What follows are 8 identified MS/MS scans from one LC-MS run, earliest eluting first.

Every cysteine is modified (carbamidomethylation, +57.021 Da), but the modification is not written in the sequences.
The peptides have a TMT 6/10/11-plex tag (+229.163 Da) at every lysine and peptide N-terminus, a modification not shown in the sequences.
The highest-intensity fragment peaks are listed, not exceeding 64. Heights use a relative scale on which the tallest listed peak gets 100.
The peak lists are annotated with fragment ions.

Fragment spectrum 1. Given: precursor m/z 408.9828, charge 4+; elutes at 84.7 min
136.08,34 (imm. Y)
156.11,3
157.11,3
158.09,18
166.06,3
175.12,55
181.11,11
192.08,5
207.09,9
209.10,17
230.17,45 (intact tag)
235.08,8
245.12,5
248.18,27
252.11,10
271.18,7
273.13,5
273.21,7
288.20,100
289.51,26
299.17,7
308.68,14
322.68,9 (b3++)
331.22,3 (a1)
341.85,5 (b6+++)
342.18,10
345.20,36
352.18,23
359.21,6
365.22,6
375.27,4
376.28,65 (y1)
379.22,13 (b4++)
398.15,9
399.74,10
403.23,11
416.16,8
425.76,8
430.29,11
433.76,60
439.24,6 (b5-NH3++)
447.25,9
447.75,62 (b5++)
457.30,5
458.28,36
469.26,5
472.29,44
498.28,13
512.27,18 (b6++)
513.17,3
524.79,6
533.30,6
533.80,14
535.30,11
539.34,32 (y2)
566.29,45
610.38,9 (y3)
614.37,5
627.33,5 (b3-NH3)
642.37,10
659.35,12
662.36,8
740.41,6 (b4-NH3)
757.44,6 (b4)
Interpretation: ERELHEAYK - 99%
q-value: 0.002

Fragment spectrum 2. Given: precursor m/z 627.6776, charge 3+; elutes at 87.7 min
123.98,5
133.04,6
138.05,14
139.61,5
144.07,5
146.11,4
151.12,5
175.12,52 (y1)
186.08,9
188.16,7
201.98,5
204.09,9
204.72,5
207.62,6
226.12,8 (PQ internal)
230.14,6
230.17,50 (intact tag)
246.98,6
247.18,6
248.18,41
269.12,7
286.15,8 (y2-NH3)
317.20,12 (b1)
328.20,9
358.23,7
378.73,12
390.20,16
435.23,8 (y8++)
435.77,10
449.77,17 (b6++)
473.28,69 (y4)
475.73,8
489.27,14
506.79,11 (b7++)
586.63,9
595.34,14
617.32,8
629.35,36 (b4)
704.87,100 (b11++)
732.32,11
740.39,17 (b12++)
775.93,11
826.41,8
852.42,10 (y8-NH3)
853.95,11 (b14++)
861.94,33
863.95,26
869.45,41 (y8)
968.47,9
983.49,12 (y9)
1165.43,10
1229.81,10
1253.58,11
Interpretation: SSPQIRNPPSDAVQR - 99%
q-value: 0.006

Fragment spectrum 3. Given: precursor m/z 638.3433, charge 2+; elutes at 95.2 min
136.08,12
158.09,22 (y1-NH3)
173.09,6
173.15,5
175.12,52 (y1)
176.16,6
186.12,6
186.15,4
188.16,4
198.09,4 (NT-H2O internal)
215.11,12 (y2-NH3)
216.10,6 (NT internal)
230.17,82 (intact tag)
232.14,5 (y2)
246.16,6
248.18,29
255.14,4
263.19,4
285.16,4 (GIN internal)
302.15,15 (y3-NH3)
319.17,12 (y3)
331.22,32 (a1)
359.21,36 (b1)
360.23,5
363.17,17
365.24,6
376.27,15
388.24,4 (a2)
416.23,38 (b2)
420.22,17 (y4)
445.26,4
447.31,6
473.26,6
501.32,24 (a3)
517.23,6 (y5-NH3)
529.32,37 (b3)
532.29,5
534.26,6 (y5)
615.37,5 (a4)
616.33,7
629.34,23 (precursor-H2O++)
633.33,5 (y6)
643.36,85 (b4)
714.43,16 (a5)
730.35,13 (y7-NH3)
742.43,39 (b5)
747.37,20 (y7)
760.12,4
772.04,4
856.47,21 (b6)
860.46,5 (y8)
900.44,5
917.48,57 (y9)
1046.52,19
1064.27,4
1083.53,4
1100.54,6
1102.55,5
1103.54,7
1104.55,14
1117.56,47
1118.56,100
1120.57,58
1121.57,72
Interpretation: EGINVNTSGR - 99%
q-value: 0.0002

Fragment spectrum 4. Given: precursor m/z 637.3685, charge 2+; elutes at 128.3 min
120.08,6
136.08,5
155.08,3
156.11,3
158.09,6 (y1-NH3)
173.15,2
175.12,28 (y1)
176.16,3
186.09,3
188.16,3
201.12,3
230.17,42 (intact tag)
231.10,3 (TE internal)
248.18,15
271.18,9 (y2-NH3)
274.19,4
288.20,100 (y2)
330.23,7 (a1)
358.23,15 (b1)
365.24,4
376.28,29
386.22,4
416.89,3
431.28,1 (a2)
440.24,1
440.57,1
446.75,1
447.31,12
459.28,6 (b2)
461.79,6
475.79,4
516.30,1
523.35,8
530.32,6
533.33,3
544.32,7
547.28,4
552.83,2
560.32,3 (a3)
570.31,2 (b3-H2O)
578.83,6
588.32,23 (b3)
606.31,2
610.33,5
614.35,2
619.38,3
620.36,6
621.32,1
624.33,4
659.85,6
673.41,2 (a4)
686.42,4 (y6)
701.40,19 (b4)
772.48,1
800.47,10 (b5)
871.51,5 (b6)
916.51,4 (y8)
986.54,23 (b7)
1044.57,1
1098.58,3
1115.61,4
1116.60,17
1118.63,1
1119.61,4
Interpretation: QTELVADLR - 99%
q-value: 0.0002

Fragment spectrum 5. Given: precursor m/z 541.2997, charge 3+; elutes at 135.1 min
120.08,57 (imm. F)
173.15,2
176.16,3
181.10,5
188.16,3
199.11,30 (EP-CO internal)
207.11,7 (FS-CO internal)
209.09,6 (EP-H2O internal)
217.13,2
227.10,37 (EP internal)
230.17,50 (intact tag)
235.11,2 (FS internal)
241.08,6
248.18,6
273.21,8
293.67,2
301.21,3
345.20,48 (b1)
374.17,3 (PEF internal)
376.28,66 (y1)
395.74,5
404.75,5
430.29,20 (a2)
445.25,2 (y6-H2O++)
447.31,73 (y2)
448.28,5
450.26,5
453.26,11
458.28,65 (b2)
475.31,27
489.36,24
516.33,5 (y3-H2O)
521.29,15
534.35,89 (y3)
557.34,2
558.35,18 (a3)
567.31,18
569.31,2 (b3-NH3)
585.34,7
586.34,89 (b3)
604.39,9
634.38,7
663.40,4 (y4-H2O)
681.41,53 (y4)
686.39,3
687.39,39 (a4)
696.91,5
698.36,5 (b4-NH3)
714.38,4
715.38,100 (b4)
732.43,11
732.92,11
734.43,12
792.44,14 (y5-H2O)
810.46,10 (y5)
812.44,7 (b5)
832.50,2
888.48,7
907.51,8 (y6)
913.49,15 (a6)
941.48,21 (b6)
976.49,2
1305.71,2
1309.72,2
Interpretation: DLQEPEFSAK - 99%
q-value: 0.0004

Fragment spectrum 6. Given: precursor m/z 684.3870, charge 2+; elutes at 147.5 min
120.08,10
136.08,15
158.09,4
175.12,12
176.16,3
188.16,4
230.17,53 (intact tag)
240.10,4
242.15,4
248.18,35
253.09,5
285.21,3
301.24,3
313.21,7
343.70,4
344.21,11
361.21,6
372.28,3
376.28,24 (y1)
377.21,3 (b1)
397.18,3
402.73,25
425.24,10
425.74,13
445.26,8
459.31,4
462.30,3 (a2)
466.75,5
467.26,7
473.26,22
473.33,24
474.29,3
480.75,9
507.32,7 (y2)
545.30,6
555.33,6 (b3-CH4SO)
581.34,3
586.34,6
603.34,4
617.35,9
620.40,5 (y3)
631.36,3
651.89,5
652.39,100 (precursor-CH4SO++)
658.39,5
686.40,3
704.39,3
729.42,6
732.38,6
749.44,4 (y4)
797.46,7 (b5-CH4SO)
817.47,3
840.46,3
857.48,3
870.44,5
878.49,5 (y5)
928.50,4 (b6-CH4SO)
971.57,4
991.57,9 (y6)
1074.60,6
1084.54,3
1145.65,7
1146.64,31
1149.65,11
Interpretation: M[+15.9949]LEEIMK - 90%
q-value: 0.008

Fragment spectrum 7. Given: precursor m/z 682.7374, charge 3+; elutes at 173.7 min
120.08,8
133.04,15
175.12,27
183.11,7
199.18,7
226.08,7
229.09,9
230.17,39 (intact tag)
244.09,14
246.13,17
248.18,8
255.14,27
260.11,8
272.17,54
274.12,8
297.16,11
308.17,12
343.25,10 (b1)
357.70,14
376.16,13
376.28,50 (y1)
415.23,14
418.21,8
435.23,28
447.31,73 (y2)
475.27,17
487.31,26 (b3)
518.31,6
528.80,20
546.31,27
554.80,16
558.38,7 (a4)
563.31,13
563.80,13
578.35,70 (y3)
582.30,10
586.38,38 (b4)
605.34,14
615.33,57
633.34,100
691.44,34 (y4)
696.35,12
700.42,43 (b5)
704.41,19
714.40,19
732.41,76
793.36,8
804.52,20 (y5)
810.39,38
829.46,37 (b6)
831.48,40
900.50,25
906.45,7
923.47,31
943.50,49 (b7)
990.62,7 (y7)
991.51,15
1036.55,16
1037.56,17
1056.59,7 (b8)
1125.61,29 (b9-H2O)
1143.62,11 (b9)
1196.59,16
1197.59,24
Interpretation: LGSVNENLSVLLMAK - 99%
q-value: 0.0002

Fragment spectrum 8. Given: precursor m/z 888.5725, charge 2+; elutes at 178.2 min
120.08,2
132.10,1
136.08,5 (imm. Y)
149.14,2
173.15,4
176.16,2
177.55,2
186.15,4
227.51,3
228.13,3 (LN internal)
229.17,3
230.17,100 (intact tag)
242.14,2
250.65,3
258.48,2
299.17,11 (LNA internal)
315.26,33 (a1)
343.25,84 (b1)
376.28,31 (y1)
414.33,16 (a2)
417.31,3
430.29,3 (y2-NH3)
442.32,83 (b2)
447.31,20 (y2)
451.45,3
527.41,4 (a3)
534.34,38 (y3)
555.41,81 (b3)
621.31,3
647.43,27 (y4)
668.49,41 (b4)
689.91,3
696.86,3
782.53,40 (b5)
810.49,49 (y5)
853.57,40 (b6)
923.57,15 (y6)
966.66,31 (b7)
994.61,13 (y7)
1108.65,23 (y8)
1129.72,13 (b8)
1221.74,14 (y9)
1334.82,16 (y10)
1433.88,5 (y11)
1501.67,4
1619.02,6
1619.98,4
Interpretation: LVLLNAIYLSAK - 99%
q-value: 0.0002

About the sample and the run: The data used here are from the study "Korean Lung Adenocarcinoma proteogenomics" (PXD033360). The specimen is from Homo sapiens. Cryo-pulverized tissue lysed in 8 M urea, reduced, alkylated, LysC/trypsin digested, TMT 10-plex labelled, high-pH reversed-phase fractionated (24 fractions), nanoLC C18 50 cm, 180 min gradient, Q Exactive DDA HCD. The sample: material: lung tissue; clinical group: never-smoker lung adenocarcinoma without EGFR or ALK alteration; extract: tryptic peptides, high-pH reversed-phase fraction, global proteome; fraction: 24. Protein cleavage by trypsin. Note that the data were acquired on Q Exactive with HCD fragmentation.